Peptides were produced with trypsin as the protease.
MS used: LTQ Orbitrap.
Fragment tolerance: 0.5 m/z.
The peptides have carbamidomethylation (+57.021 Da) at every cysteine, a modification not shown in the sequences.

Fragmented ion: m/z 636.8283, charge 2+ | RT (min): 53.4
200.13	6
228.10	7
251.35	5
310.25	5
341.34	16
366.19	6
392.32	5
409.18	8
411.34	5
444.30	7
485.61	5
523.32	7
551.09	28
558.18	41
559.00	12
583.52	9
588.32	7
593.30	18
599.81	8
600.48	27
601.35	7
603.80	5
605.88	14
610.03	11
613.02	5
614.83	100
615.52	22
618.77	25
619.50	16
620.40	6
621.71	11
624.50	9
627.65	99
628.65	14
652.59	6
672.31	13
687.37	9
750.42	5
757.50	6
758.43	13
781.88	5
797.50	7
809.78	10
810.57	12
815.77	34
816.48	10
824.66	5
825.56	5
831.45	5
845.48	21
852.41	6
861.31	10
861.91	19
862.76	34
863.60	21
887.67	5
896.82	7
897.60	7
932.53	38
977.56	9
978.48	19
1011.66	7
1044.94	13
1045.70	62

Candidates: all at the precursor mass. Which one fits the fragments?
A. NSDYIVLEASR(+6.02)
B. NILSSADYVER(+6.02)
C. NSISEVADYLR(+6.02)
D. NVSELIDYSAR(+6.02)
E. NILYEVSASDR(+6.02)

The answer is B, NILSSADYVER(+6.02). Matched b and y ions per candidate: 1 for A, 10 for B, 1 for C, 1 for D and 6 for E.

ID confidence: very strong
Peak annotations:
200.13  a2
228.10  b2
310.25  y2
341.34  b3
392.32  y3-NH3
409.18  y3
411.34  b4-NH3
523.32  y9(2+)
627.65  p-H2O(2+)
687.37  y5
758.43  y6
845.48  y7
932.53  y8
1045.70  y9